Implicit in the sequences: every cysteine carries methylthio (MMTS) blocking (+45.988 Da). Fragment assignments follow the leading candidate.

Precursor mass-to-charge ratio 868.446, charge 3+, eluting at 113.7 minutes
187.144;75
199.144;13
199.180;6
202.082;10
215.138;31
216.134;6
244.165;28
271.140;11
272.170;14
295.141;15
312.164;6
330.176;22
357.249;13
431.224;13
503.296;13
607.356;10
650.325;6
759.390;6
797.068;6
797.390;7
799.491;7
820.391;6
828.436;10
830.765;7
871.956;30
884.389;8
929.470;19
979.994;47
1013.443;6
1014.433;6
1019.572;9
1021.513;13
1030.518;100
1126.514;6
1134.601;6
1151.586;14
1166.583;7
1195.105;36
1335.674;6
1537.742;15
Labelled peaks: a2 (187.144), b2 (215.138), SK[GG]-18 internal (312.164), SK[GG] internal (330.176), b7^2 (431.224), y8^2 (503.296), y5 (607.356), y20^3 (797.068), y14^2 (828.436), y15^2 (871.956), y16^2 (929.470), y17^2 (979.994), y18-18^2 (1021.513), y18^2 (1030.518), y19^2 (1151.586), y20^2 (1195.105)
Assignment: TLSK[GG]TTDSSALTYDRLEFATIR
Confidence in the match: 40%
Competing matches: something else (60%)
Precursor neutral mass: 2602.316 Da

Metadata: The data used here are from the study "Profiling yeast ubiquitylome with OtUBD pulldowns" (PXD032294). The biological source of the sample is Saccharomyces cerevisiae. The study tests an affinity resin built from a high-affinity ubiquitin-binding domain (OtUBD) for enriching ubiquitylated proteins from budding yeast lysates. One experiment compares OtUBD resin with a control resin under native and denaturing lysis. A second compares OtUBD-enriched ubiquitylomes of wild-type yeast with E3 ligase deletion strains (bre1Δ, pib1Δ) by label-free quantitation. The sample: material: whole cell lysate, affinity pulldown eluate; medium: YPD; time: mid-exponential phase. The proteins underwent trypsin digestion. Run on Q Exactive.